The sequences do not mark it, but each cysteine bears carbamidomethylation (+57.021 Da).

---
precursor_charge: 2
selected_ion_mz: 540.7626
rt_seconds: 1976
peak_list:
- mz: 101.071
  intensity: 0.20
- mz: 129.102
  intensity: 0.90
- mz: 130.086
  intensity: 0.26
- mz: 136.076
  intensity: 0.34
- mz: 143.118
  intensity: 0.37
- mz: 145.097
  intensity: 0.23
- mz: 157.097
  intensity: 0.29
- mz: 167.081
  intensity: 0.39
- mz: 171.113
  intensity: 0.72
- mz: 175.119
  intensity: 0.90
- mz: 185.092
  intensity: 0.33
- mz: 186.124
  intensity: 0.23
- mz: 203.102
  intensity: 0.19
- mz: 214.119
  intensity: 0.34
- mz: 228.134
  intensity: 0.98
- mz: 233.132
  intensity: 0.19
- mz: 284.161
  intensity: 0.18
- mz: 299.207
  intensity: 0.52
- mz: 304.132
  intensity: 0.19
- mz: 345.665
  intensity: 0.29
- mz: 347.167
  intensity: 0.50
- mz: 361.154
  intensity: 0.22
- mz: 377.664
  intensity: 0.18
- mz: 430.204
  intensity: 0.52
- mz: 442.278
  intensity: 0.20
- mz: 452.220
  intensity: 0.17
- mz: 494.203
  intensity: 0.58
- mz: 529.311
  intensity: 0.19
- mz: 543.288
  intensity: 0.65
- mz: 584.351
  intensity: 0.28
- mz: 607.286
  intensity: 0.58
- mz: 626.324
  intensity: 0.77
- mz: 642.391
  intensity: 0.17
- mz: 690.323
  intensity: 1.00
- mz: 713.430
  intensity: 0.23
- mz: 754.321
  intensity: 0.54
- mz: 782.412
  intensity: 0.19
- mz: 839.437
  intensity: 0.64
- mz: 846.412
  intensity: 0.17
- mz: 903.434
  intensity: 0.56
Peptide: LGGVM(+15.99)IM(+15.99)GDR (firm, 99%)
Formula: C43H77N13O15S2
Precursor mass error: +0.3 ppm
Intensity explained: 57%
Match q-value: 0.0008
Protein: Mg-protoporphyrin IX chelatase (Synpcc7942_0583, Q31QQ4)
Residues: 38-47
Ion assignments: 690.323 (y6-CH4SO), 228.134 (b3), 175.119 (y1), 171.113 (b2), 543.288 (y5-CH4SO), 607.286 (y5), 494.203 (y4), 903.434 (y9-CH4SO), 754.321 (y6), 430.204 (y4-CH4SO), 347.167 (y3), 143.118 (a2), 214.119 (int GGV), 345.665 (y6-CH4SO²⁺), 361.154 (int GGVM(+15.99)), 304.132 (int GVM(+15.99)), 377.664 (y6²⁺), 846.412 (y8-CH4SO)

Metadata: Taxonomy: Synechococcus elongatus PCC 7942 = FACHB-805. The study examines how thylakoid membranes and photosynthetic complexes are formed in the cyanobacterium Synechococcus elongatus PCC 7942. Thylakoid biogenesis was modulated by light: cultures were grown 14 days under growth light or high light, then the high-light culture was moved to low light for 5 days. Thylakoid membrane proteomes were compared across these stages by label-free quantification. Recorded for this sample: strain: PCC 7942; material: isolated thylakoid membranes; genotype: wild type; medium: BG11; treatment: growth light (40 µmol photons m-2 s-1); time: 14 days. The digest was prepared with trypsin. Note that the instrument was Q Exactive.